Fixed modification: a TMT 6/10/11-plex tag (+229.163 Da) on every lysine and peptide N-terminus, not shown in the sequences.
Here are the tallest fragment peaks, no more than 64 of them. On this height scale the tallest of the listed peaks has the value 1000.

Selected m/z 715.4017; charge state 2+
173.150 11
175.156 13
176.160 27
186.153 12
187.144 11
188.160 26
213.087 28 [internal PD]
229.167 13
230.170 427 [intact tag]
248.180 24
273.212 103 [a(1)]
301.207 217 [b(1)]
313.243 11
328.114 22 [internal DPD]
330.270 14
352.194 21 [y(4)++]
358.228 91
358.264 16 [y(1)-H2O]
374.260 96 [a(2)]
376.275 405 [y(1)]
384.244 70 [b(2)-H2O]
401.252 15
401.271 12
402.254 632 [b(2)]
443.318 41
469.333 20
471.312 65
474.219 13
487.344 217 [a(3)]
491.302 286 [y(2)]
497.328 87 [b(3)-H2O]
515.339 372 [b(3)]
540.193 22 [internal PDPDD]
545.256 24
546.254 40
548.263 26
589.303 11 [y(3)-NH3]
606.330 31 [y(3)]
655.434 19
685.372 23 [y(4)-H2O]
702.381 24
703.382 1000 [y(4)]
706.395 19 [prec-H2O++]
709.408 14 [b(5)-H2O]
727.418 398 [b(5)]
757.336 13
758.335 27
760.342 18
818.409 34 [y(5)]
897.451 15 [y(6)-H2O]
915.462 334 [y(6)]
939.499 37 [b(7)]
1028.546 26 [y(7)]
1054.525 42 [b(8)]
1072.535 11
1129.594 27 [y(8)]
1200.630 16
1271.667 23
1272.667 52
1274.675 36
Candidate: ATIPDPDDK, 0.99
Mods: only the fixed ones
Molecular formula: C57[13C]8H106N12[15N]2O21
Cleavages seen: 8 of 8
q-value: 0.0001
Precursor neutral mass: 1428.789 Da

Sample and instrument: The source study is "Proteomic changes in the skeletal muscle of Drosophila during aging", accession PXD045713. organism=Drosophila melanogaster. Sample conditions: run type: fraction series; strain: w1118; material: thorax (skeletal muscle), male; mixed conditions: age 1 week and 8 weeks; fraction: 6. Digestion protease: trypsin. MS instrument: Orbitrap Fusion | fragmentation: HCD.